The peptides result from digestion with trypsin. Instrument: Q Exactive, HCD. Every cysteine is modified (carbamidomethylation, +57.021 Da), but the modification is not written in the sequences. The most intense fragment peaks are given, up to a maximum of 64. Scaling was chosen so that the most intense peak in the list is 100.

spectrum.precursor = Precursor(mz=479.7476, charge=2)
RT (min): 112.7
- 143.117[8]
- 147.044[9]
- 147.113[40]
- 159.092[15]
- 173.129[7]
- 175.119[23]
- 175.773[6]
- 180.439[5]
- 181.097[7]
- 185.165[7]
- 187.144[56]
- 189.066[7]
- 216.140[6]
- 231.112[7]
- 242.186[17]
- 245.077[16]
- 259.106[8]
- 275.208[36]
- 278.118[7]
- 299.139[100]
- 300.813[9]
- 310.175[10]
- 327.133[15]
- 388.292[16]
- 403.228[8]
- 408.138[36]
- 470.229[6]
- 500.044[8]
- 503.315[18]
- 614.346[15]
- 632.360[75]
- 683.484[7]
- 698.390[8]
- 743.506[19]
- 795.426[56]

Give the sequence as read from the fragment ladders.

Precursor (2+) at m/z 479.7476: neutral mass 957.481 Da.

Reading the y ions from the C-terminus, with water plus a proton (19.018) as the start:
y1 147.113: +128.095 = K
y2 275.208: +128.095 = K
y3 388.292: +113.084 = L/I
y4 503.315: +115.023 = D
y5 632.360: +129.045 = E
y6 795.426: +163.066 = Y
Spacing between the final y ion and MH+: 163.06 = Y

The match is the peptide YYEDLKK. Its calculated mass is 957.481 Da. The steps do not tell L from I, so the letters chosen there are not shown by the ladders.

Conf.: confident, 99%
Identified fragments: y1 at 147.113, int. LK at 242.186, int. ED at 245.077, y2 at 275.208, a2 at 299.139, b2 at 327.133, y3 at 388.292, int. YED at 408.138, y4 at 503.315, y5-H2O at 614.346, y5 at 632.360, y6 at 795.426